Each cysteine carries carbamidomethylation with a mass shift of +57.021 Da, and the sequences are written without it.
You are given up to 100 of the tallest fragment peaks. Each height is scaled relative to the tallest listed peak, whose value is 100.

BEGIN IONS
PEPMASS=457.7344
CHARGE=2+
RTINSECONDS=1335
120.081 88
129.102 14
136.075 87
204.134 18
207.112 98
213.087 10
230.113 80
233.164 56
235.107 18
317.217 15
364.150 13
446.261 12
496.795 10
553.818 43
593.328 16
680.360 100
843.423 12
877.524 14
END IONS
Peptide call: AYSFELGK (almost certain)
Theoretical neutral mass: 913.4545 Da
Neutral mass: 913.454 Da
Order not shown by the fragments: G7-K8
Marked peaks: 120.081: imm. F, 129.102: y1-H2O, 136.075: imm. Y, 204.134: y2, 207.112: a2, 235.107: b2, 317.217: y3, 364.150: int. SFE, 446.261: y4, 593.328: y5, 680.360: y6, 843.423: y7

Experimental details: Digestion was done with trypsin. The spectra were recorded on Orbitrap Astral.